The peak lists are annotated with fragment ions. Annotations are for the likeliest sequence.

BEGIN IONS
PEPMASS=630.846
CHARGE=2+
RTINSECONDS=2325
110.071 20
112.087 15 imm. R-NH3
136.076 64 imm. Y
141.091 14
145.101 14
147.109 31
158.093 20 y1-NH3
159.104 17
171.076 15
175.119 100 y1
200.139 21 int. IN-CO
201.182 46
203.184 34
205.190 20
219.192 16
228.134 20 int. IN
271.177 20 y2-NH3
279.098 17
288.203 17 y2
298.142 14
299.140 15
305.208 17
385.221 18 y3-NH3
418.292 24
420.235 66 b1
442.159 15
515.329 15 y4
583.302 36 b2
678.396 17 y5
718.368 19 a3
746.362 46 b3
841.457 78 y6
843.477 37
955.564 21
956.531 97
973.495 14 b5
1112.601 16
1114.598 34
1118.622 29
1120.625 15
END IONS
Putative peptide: [iTRAQ8plex]-DYYINIR
How sure: 99%
Modified residues: an iTRAQ 8-plex tag on the N-terminus
Elemental formula: C51[13C]7H89N14[15N]O16
Cleavages seen: 5 of 6
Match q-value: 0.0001
Measured neutral mass: 1259.677 Da

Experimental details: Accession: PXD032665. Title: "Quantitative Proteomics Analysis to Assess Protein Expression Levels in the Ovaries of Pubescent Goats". Organism(s): Capra hircus. Sample details: strain: Anhui white goat; material: ovary; itraq mix: prepubertal and pubertal ovaries. The proteins were cleaved with trypsin. Instrument used: Q Exactive HF.